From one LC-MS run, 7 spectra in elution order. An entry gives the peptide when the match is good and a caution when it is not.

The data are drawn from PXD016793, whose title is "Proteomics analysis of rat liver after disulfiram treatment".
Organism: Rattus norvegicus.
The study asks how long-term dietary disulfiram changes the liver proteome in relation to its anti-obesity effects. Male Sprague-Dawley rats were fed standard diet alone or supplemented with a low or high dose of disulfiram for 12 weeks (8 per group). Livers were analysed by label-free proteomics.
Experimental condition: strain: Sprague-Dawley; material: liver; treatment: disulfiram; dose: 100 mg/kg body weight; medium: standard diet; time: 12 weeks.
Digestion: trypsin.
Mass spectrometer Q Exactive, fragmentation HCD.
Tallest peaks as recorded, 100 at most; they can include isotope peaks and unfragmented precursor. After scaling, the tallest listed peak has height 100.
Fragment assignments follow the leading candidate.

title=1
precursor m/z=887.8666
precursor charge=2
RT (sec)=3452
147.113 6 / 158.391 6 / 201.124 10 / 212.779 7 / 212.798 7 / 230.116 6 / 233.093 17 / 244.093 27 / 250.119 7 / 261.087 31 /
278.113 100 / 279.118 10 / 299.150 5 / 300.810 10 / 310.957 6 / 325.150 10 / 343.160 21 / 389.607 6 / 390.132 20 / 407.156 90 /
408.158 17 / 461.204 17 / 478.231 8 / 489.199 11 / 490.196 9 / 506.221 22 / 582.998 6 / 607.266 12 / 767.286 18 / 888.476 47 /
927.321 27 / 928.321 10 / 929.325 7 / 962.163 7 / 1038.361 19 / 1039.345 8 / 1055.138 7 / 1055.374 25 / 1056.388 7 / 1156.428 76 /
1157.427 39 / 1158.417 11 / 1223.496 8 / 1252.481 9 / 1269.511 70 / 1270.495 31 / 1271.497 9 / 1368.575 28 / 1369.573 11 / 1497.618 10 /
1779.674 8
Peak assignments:
mz,ion
147.113,y1
607.266,y5
767.286,y6
927.321,y7
1055.374,y8
1156.428,y9
1368.575,y11
1497.618,y12
278.113,b2
407.156,b3
506.221,b4
1269.511,b10
1038.361,y8-NH3
261.087,b2-NH3
390.132,b3-NH3
489.199,b4-NH3
1252.481,b10-NH3
250.119,a2
478.231,a4
244.093,internal NE
325.150,internal NEV-H2O
343.160,internal NEV
279.118,b2 isotope
408.158,b3 isotope
928.321,y7 isotope
929.325,y7 2nd isotope
1157.427,y9 isotope
1369.573,y11 isotope
Shortlist: {"YNEVLTQC[+57.0215]C[+57.0215]TES[+27.9949]DK": "50%", "YNEVLTQC[+57.0215]C[+57.0215]T[+27.9949]ESDK": "35%"}
The site of the modification is ambiguous.
Source protein: Albumin (Alb, P02770)

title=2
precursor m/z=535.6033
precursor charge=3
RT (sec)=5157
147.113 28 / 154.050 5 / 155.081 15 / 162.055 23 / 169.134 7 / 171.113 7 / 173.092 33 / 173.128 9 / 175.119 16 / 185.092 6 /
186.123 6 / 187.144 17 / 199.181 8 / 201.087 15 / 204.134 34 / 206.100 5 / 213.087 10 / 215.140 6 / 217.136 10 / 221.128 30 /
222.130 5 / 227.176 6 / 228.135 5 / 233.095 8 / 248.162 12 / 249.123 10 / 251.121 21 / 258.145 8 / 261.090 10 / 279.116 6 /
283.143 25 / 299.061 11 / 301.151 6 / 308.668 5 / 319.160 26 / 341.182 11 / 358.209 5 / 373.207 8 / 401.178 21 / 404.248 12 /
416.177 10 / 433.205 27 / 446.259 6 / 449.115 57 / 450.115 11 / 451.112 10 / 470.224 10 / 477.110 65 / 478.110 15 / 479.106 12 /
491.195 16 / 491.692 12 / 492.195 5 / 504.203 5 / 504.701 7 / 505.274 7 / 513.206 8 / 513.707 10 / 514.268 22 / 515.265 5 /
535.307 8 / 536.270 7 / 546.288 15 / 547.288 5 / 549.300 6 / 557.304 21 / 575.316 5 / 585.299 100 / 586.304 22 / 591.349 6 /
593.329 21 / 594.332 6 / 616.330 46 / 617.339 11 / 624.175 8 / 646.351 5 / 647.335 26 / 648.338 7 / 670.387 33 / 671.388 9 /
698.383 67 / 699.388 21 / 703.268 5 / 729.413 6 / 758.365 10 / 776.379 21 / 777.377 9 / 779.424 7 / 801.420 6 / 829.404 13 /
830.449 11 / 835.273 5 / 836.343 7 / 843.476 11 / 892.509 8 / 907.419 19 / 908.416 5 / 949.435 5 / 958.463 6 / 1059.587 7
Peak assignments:
mz,ion
147.113,y1
204.134,y2
319.160,y3
433.205,y4
546.288,y5
647.335,y6
776.379,y7
907.419,y8
401.178,b3
585.299,b5
698.383,b6
958.463,b8
186.123,y2-H2O
301.151,y3-H2O
416.177,y4-NH3
758.365,y7-H2O
249.123,b4-NH3 2+
341.182,b6-NH3 2+
557.304,a5
670.387,a6
547.288,y5 isotope
586.304,b5 isotope
648.338,y6 isotope
671.388,a6 isotope
699.388,b6 isotope
777.377,y7 isotope
908.416,y8 isotope
Shortlist: {"RDEIAIMETINN[+0.9840]GK": "98%"}
Calculated mass: 1603.7876 Da
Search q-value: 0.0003
Source protein: 4-trimethylaminobutyraldehyde dehydrogenase (Aldh9a1, Q9JLJ3)
Stretches of unproven order: R1-E3, I4-A5

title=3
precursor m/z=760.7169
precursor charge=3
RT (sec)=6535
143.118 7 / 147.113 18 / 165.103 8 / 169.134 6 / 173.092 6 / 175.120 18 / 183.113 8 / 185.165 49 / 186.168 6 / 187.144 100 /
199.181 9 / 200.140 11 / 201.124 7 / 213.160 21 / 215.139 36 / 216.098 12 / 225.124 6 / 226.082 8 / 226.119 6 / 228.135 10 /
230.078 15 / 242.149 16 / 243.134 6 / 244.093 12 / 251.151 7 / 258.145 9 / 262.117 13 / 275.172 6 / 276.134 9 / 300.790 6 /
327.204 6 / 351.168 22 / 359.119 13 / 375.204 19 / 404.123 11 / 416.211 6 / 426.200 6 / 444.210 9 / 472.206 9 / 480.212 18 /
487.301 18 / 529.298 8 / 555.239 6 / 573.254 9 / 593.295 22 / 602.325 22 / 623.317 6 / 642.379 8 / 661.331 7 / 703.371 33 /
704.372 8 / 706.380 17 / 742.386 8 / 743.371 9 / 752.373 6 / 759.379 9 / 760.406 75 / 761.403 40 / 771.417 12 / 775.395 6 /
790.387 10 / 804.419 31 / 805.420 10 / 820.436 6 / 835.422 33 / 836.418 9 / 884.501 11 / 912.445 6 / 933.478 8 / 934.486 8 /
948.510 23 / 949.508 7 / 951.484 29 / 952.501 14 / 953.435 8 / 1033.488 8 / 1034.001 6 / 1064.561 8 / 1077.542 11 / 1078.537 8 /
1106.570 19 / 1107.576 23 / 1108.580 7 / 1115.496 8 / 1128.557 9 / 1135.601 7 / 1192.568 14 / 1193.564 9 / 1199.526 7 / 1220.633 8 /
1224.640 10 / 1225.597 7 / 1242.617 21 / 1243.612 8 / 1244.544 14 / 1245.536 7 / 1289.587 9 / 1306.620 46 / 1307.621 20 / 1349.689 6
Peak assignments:
mz,ion
175.120,y1
487.301,y5
602.325,y6
703.371,y7
804.419,y8
951.484,y9
1064.561,y10
1135.601,y11
213.160,b2
327.204,b3
933.478,y9-H2O
1199.526,b12-NH3
185.165,a2
242.149,internal GAI
244.093,internal N[+0.9840]GA
186.168,a2 isotope
704.372,y7 isotope
805.420,y8 isotope
934.486,y9-H2O isotope
Shortlist: {"IVNDNPYGNGTAIFTTN[+0.9840]GAIAR": "99%"}
Calculated mass: 2279.1182 Da
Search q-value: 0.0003
Source protein: Methylmalonate-semialdehyde/malonate-semialdehyde dehydrogenase [acylating], mitochondrial (Aldh6a1, Q02253)
Stretches of unproven order: I1-V2, D4-T11, G18-A21

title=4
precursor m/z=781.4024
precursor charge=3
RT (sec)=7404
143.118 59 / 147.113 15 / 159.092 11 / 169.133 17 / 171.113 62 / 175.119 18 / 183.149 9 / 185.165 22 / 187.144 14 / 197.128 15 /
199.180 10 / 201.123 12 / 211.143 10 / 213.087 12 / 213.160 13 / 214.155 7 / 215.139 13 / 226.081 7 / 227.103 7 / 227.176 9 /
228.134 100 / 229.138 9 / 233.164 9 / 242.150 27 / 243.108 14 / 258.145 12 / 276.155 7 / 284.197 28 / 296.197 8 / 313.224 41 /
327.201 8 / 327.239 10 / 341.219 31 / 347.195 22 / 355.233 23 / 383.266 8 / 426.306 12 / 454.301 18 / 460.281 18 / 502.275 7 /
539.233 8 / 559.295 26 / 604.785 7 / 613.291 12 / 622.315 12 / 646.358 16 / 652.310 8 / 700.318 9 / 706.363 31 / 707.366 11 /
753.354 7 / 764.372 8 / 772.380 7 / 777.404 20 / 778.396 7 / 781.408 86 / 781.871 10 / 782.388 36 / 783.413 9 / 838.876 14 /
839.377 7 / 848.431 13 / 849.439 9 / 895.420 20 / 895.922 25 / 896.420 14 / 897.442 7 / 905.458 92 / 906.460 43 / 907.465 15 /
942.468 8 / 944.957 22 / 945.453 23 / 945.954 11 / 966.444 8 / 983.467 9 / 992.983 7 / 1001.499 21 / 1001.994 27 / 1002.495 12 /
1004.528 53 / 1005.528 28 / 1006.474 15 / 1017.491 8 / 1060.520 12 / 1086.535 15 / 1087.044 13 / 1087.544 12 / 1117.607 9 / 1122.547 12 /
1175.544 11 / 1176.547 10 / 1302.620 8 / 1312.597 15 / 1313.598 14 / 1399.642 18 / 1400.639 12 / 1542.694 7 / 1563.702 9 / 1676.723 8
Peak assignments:
mz,ion
147.113,y1
276.155,y2
347.195,y3
460.281,y4
646.358,y5
783.413,y6
897.442,y7
1060.520,y8
1175.544,y9
1312.597,y10
1399.642,y11
700.318,y11 2+
1676.723,y13
838.876,y13 2+
895.420,y14 2+
944.957,y15 2+
1001.499,y16 2+
1086.535,y18 2+
171.113,b2
228.134,b3
341.219,b4
454.301,b5
258.145,y2-H2O
992.983,y16-NH3 2+
143.118,a2
313.224,a4
426.306,a5
242.150,internal AGL
284.197,internal GLL
327.201,internal VLN
355.233,internal AGLL
383.266,internal GLLV
159.092,imm W
229.138,b3 isotope
839.377,y13 2+ isotope
895.922,y14 2+ isotope
896.420,y14 2+ 2nd isotope
945.453,y15 2+ isotope
945.954,y15 2+ 2nd isotope
1001.994,y16 2+ isotope
1002.495,y16 2+ 2nd isotope
1087.044,y18 2+ isotope
1087.544,y18 2+ 2nd isotope
1176.547,y9 isotope
1313.598,y10 isotope
1400.639,y11 isotope
Shortlist: {"VAGLLVLNYSHDYNHWLAT[+27.9949]K": "90%"}
Calculated mass: 2341.1855 Da
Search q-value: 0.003
Source protein: Carbamoyl-phosphate synthase [ammonia], mitochondrial (Cps1, P07756)
Stretches of unproven order: V1-A2, N8-Y9

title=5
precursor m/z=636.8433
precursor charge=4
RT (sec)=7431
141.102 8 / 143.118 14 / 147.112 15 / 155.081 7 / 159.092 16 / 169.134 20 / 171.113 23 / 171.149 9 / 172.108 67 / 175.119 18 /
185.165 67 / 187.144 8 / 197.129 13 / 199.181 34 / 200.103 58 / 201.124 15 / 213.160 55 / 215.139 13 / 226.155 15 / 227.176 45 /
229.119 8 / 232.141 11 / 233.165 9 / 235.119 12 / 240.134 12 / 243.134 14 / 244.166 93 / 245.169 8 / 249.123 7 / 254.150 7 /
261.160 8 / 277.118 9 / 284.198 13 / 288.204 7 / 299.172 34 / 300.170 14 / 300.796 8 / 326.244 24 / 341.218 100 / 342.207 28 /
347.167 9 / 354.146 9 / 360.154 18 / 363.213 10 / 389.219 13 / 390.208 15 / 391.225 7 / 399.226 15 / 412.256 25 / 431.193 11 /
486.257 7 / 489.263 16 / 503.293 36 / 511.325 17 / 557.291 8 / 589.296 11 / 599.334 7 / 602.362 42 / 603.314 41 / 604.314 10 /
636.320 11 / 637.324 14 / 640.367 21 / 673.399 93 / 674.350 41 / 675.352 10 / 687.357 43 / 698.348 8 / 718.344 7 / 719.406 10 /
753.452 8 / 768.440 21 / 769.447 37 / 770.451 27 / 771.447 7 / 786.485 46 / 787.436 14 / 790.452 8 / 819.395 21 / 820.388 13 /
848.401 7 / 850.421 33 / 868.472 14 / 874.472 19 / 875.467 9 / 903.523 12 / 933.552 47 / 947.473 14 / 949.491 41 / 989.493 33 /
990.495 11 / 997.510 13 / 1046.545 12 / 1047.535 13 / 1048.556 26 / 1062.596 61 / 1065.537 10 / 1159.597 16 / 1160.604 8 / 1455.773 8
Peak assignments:
mz,ion
147.112,y1
244.166,y2
341.218,y3
171.113,y3 2+
511.325,y5
640.367,y6
753.452,y7
868.472,y8
1455.773,y13
200.103,b2
299.172,b3
412.256,b4
226.155,y2-H2O
172.108,a2
284.198,internal AVL
363.213,internal PHK
159.092,imm W
245.169,y2 isotope
Shortlist: {"[+57.0215]-AAVLWEPHKPFTIEDIEVAPPK": "70%"}

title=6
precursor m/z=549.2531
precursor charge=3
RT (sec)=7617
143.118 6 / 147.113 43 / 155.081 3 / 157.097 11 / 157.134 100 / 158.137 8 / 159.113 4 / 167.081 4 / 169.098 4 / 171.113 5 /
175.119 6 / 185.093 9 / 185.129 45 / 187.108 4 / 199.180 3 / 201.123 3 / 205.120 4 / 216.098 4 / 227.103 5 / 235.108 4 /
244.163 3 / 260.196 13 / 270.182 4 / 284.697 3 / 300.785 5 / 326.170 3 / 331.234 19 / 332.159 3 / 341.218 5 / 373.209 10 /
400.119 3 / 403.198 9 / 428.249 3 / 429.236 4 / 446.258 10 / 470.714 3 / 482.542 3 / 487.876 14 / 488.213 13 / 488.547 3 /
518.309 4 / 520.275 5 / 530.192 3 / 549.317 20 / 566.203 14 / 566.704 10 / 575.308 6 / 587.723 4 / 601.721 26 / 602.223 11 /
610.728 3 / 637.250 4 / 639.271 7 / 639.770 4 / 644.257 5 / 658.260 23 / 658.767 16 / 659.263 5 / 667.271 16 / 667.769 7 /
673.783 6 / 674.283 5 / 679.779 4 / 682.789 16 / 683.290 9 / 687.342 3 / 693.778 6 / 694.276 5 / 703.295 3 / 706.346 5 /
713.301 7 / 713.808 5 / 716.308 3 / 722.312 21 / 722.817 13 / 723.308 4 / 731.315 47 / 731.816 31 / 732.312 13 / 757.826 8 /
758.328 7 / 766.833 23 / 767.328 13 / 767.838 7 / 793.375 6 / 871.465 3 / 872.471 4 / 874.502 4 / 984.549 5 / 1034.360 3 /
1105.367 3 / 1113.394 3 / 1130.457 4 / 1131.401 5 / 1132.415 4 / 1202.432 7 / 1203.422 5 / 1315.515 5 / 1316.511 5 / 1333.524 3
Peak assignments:
mz,ion
147.113,y1
260.196,y2
331.234,y3
446.258,y4
575.308,y5
706.346,y6
793.375,y7
1130.457,y10
639.271,y11 2+
682.789,y12 2+
731.315,y13 2+
487.876,y13 3+
766.833,y14 2+
185.129,b2
1315.515,b12
428.249,y4-H2O
429.236,y4-NH3
673.783,y12-H2O 2+
722.312,y13-H2O 2+
757.826,y14-H2O 2+
157.134,a2
143.118,internal AV-CO
157.097,internal PS-CO
167.081,internal PS-H2O
169.098,internal AP
171.113,internal AV
185.093,internal PS
235.108,internal SF
332.159,internal PSF
403.198,internal APSF
158.137,a2 isotope
488.213,y13 3+ isotope
488.547,y13 3+ 2nd isotope
639.770,y11 2+ isotope
674.283,y12-H2O 2+ isotope
683.290,y12 2+ isotope
722.817,y13-H2O 2+ isotope
731.816,y13 2+ isotope
732.312,y13 2+ 2nd isotope
758.328,y14-H2O 2+ isotope
767.328,y14 2+ isotope
1316.511,b12 isotope
Shortlist: {"IAPSFAVESMEDALK, carrying a calcium ion in place of two protons (+37.947 Da) at an undetermined site": "90%"}
Source protein: Carbamoyl-phosphate synthase [ammonia], mitochondrial (Cps1, P07756)

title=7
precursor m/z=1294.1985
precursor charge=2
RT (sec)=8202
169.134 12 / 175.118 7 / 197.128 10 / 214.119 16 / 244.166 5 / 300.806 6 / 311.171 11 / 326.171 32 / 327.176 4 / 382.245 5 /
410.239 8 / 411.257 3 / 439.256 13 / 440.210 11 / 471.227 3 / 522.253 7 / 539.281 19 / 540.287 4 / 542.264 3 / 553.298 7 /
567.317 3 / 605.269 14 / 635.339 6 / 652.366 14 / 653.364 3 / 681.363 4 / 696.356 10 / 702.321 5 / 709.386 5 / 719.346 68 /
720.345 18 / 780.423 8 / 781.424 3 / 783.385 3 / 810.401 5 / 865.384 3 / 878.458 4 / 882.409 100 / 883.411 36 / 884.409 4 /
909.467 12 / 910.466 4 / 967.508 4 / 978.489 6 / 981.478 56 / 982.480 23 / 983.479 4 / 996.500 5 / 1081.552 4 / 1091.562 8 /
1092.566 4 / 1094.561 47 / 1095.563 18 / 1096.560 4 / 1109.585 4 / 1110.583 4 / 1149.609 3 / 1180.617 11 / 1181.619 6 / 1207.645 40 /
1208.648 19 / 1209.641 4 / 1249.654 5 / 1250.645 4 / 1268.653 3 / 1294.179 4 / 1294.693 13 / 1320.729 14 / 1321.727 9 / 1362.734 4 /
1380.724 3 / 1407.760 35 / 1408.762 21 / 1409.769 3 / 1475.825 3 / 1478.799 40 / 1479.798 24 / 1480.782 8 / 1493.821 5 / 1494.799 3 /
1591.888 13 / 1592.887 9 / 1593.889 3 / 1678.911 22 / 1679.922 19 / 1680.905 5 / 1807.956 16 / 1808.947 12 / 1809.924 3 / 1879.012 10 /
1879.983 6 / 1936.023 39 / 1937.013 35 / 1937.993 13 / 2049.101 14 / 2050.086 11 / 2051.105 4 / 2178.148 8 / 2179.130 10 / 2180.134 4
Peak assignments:
mz,ion
175.118,y1
719.346,y5
882.409,y6
981.478,y7
1094.561,y8
1207.645,y9
1320.729,y10
1407.760,y11
1478.799,y12
1591.888,y13
1678.911,y14
1807.956,y15
1936.023,y17
2049.101,y18
2178.148,y19
214.119,b2
311.171,b3
410.239,b4
539.281,b5
652.366,b6
709.386,b7
780.423,b8
909.467,b9
996.500,b10
1109.585,b11
1180.617,b12
1380.724,b14
1493.821,b15
605.269,y4-NH3
702.321,y5-NH3
865.384,y6-NH3
522.253,b5-NH3
635.339,b6-NH3
978.489,b10-H2O
1091.562,b11-H2O
1362.734,b14-H2O
382.245,a4
169.134,internal PV-CO
197.128,internal PV
326.171,internal PVE
439.256,internal PVEI
440.210,internal NPVE
567.317,internal PVEIGA
327.176,internal PVE isotope
540.287,b5 isotope
653.364,b6 isotope
720.345,y5 isotope
781.424,b8 isotope
883.411,y6 isotope
884.409,y6 2nd isotope
910.466,b9 isotope
982.480,y7 isotope
983.479,y7 2nd isotope
1092.566,b11-H2O isotope
1095.563,y8 isotope
1096.560,y8 2nd isotope
1110.583,b11 isotope
1181.619,b12 isotope
1208.648,y9 isotope
1209.641,y9 2nd isotope
1321.727,y10 isotope
1408.762,y11 isotope
1409.769,y11 2nd isotope
1479.798,y12 isotope
1592.887,y13 isotope
1593.889,y13 2nd isotope
1679.922,y14 isotope
1808.947,y15 isotope
1937.013,y17 isotope
Shortlist: {"VNPVEIGAESLASLLIVYPW[+31.9898]TQR": "85%"}
Calculated mass: 2586.3694 Da
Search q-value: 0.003
Stretches of unproven order: V1-N2, P19-Q22